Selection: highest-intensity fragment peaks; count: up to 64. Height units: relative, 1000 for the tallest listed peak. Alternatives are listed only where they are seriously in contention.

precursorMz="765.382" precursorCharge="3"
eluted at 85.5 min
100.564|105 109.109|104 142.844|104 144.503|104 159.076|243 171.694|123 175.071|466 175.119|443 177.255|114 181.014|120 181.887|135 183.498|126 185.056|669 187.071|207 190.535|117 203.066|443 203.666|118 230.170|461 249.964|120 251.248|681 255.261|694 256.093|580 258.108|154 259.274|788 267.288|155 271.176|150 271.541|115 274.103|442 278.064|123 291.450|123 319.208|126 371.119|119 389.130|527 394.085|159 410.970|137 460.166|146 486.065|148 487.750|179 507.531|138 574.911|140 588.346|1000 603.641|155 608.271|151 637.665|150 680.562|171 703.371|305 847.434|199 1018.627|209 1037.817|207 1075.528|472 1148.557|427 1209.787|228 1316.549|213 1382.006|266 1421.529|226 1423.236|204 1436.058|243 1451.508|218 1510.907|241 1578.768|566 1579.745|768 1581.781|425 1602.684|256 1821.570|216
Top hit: DSADAVSTDK(tmt)GESVDAQTLR, 0.90
Modified residues: a TMT 6/10/11-plex tag on K10
Formula: C90[13C]4H157N26[15N]O39
Calculated monoisotopic mass: 2293.1237 Da
Matched intensity: 36%
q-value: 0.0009
Species: Mytilus galloprovincialis
Marked peaks:
ion	m/z
y1 +R	175.119
y5	588.346
y6 +D	703.371
y10	1075.528
b2 +DS	203.066
b3 +A	274.103
b4 +D	389.130
b5 +A	460.166
y2-NH3	271.176
b2-H2O	185.056
b3-H2O	256.093
b4-H2O	371.119
a2	175.071
internal ADA	258.108
tag ion	230.170

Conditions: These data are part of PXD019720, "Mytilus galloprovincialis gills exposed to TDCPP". Sample organism: Mytilus galloprovincialis. The sample: run type: fraction series; material: gills; mixed conditions: control, solvent control (acetone) and TDCPP 10 µg/L at 7 and 28 days; extract: high pH reversed-phase peptide fraction; fraction: fraction 1. Enzyme: trypsin. The measurements were made on LTQ Orbitrap Elite.